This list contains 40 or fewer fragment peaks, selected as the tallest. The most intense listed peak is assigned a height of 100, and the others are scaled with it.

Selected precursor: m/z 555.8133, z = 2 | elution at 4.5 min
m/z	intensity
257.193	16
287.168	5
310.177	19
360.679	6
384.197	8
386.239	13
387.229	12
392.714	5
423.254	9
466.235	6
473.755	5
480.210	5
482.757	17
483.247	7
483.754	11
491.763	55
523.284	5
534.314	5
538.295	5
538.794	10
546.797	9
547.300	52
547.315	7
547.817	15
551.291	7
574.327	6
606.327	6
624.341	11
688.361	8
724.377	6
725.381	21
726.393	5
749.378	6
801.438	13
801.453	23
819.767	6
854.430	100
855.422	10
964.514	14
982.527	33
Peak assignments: 310.177 (y2); 423.254 (y3); 624.341 (y5); 725.381 (y6); 854.430 (y7); 982.527 (y8); 491.763 (y8(2+)); 257.193 (b2); 386.239 (b3); 574.327 (b5); 688.361 (b6); 801.453 (b7); 964.514 (b8); 482.757 (b8(2+)); 606.327 (y5-H2O); 483.247 (y8-NH3(2+)); 392.714 (b7-NH3(2+)); 473.755 (b8-H2O(2+)); 546.797 (prec-H2O(2+)); 547.300 (prec-NH3(2+))
Putative IDs:
  KKETSNLYK 0.99
PTMs: none | Precursor mass error: +3.6 ppm | Matched intensity: 74% | From protein: Protein NipSnap homolog 1 (Nipsnap1, O55125) | Protein positions: 65-73 | Observed mass: 1109.612 Da | Stretches of unproven order: none

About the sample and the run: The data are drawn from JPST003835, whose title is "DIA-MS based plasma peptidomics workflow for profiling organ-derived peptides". Species sampled: Mus musculus. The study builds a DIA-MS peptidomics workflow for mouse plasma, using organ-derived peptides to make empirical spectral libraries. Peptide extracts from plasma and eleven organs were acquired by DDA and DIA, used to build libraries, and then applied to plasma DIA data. The sample: material: kidney; extract: endogenous peptide extract. Note that the peptides were measured with no protease digestion. Tandem mass spectra were obtained on timsTOF HT.